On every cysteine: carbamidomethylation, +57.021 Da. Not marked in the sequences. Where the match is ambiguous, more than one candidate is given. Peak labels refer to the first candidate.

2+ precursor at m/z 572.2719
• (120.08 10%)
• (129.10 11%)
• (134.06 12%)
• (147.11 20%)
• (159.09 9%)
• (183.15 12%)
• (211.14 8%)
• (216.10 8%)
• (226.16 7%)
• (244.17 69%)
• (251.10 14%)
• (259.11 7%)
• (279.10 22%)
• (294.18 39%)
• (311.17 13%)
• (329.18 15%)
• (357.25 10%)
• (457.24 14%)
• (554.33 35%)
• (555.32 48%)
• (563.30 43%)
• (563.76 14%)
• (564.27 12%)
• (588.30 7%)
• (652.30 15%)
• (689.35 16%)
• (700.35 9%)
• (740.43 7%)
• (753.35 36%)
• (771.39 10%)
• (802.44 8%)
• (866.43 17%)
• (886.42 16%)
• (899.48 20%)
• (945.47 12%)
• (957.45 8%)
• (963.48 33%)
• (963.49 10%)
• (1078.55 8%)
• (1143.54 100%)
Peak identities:
1143.54 parent
563.30 y4
886.42 y7
563.76 parent-NH3++
771.39 y6
159.09 immonium W
700.35 y5
957.45 y8
First choice: WADAHPYQR
Estimated confidence: highly likely, 90%
Modified residues: none
Theoretical neutral mass: 1142.5257 Da
Error: +3.1 ppm
Backbone bonds with an ion: 5 of 8
Residues whose order the peaks leave open: P6-R9

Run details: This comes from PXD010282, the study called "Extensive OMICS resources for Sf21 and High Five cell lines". The study covers Spodoptera frugiperda and Trichoplusia ni. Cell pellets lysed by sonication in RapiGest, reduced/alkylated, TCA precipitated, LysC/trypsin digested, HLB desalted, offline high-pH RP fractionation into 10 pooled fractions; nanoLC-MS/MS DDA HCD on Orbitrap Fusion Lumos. Sample details: strain: High Five; material: cells; extract: tryptic peptides, high pH reversed-phase prefractionated; method: MaxQuant Andromeda peak list, HCD FTMS. For digestion, trypsin was used. The software merged each recognised isotope cluster into one peak at charge 1.